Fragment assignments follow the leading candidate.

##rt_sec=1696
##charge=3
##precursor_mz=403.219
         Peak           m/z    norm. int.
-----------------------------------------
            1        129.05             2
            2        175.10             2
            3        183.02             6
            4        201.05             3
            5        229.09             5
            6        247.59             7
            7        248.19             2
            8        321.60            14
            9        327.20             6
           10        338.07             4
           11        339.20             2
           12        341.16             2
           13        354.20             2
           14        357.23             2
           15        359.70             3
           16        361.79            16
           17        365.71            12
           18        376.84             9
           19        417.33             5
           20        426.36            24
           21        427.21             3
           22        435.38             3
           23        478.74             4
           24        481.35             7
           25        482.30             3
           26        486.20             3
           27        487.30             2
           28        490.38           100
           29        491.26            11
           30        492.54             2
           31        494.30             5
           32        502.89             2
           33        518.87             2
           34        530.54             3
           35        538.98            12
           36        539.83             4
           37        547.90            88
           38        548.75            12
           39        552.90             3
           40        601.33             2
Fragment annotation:
| m/z | ion |
|---|---|
| 175.10 | y1 |
| 201.05 | a2 |
| 229.09 | b2 |
| 338.07 | y2 |
| 361.79 | y5^2+ |
| 365.71 | y8^3+ |
| 426.36 | y6^2+ |
| 486.20 | b4 |
| 490.38 | y7^2+ |
| 494.30 | y3 |
| 538.98 | y8-H2O^2+ |
| 547.90 | y8^2+ |
Possible peptides:
- LDKELDRYR: 0.99
PTMs: none
Theoretical neutral mass: 1206.6357 Da
Backbone bonds with an ion: 7 of 8
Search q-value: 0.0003
Residues the ladder does not order: L5-D6

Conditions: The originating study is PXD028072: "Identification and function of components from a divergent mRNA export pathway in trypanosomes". Species: Trypanosoma cruzi Dm28c. The sample: strain: Dm28c; treatment: pull-down bait TcSub2. Proteins were proteolysed with trypsin. Acquired on LTQ Orbitrap XL ETD. Expect fragment mass errors of up to 0.5 m/z.